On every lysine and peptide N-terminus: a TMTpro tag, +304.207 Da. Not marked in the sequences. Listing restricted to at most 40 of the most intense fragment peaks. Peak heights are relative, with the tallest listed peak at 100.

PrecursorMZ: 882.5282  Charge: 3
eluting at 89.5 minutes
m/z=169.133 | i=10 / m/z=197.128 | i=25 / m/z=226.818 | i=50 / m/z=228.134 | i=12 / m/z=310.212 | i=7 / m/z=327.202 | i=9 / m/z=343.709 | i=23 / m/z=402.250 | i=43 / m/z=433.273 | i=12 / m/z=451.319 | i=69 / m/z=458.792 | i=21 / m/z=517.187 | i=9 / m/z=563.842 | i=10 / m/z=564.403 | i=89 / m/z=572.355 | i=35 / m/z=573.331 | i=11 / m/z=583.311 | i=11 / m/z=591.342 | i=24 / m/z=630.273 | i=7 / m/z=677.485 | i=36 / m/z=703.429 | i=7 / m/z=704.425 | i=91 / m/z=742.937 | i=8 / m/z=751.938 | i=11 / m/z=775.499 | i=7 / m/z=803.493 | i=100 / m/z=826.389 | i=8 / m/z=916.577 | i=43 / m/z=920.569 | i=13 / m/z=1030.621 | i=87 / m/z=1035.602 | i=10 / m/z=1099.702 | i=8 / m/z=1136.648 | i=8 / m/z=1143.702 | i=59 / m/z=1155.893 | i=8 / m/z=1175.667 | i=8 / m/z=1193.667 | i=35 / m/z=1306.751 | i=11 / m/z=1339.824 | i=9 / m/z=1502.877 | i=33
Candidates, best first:
* QGTLVLNIPVIGTDNEILK (99%)
PTMs: only the fixed ones
Elemental formula: C107[13C]14H207N25[15N]4O35
Theoretical neutral mass: 2644.5660 Da
Mass error: -1.2 ppm
Explained intensity: 79%
Bond coverage: 15 of 18
Source protein: Hexapeptide transferase family protein (Bd1684, Q6MMF0)
Location: 40-58
Organism: Bdellovibrio bacteriovorus
Neutral mass: 2644.563 Da
Stretches of unproven order: G2-T3, P9-V10, N15-E16
Interpreted peaks: 169.133 PV-CO internal, 197.128 PV internal, 228.134 LN internal, 310.212 IPV internal, 327.202 VLN internal, 433.273 b1, 451.319 y1, 564.403 y2, 573.331 b3-H2O, 583.311 PVIGTD internal, 591.342 b3, 677.485 y3, 704.425 b4, 742.937 y11-H2O++, 751.938 y11++, 775.499 a5, 803.493 b5, 916.577 b6, 920.569 y5, 1030.621 b7, 1035.602 y6, 1136.648 y7, 1143.702 b8, 1175.667 y8-H2O, 1193.667 y8, 1306.751 y9, 1339.824 b10, 1502.877 y11

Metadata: The biological material was derived from Bdellovibrio bacteriovorus HD100. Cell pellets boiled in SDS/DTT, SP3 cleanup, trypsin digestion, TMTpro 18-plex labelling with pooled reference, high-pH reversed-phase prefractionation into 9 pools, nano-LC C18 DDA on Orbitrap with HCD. Sample details: strain: HD100 and K-12 MG1655; material: cell pellet; genotype: wild type; medium: Ca/HEPES buffer. The digestion used trypsin. What were the spectra measured on? Orbitrap Fusion Lumos.